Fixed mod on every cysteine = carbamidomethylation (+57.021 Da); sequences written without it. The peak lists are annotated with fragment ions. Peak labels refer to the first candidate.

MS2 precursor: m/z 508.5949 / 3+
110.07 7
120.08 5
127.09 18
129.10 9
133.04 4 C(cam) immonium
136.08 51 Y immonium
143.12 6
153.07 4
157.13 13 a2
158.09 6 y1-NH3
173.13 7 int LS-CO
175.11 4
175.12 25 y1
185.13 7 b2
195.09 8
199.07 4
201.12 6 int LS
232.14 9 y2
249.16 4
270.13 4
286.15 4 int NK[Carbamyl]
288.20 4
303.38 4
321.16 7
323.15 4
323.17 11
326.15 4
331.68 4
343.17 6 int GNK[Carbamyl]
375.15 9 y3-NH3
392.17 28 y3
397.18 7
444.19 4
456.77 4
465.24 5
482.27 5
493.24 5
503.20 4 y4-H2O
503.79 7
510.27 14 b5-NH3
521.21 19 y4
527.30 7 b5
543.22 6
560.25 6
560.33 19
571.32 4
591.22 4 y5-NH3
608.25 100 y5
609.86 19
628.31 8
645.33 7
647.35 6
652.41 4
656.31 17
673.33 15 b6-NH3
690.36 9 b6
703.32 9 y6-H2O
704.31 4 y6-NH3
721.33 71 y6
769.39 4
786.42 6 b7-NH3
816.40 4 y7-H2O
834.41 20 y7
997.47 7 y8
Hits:
- IAGNK[Carbamyl]YILSECGR (high, 90%)
Molecular formula: C64H106N20O21S | Monoisotopic mass: 1522.7562 Da | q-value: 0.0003 | Species: Methanococcus maripaludis

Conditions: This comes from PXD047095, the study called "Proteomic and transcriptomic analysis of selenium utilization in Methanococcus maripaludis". organism=Methanococcus maripaludis. Experimental condition: strain: JJ (DSM 2067); genome: CP026606; material: cells; medium: McSe medium. Digest: trypsin. Fragment spectra were generated by HCD and measured on Q Exactive.